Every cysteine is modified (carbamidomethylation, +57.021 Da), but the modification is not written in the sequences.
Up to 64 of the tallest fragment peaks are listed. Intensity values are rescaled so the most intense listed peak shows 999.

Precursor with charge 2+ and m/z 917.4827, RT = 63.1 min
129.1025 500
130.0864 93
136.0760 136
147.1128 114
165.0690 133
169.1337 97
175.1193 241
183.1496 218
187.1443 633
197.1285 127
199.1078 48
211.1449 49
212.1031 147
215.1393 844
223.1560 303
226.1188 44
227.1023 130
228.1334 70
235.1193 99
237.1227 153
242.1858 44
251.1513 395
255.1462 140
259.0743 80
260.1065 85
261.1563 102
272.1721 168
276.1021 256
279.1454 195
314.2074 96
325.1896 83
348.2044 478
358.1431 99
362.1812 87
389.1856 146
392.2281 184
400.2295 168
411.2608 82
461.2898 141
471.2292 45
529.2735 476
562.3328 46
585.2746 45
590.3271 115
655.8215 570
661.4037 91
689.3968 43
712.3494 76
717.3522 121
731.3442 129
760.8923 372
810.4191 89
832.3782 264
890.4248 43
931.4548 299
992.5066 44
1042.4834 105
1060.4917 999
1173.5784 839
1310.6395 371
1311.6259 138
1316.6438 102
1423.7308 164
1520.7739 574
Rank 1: TLVPIHIEVTSDEQPR, 99%
Molecular formula: C80H132N22O27 | Monoisotopic mass: 1832.9632 Da | Error: -6.7 ppm | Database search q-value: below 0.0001 | From protein: Sorbin and SH3 domain containing 2 (SORBS2, A0ABI7X4B2) | Protein's organism: Felis catus | Residues whose order the peaks leave open: T1-L2, T10-D12
Fragment annotation: {"175.1193": "y1", "183.1496": "internal PI-CO", "187.1443": "a2", "197.1285": "b2-H2O", "211.1449": "internal PI", "215.1393": "b2", "223.1560": "internal IH-CO", "226.1188": "internal QP", "251.1513": "internal IH", "255.1462": "y2-NH3", "272.1721": "y2", "314.2074": "b3", "348.2044": "internal PIH", "400.2295": "y3", "411.2608": "b4", "461.2898": "internal PIHI", "529.2735": "y4", "590.3271": "internal PIHIE", "655.8215": "y11++", "661.4037": "b6", "689.3968": "internal PIHIEV", "760.8923": "y13++", "810.4191": "y14++", "832.3782": "y7", "931.4548": "y8", "1042.4834": "y9-H2O", "1060.4917": "y9", "1173.5784": "y10", "1310.6395": "y11", "1423.7308": "y12", "1520.7739": "y13"}

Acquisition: Sample species: Felis catus. The sample: material: brain tissue; health: healthy. The enzyme used for digestion was trypsin. The measurements used Q Exactive HF as the mass spectrometer and HCD for fragmentation.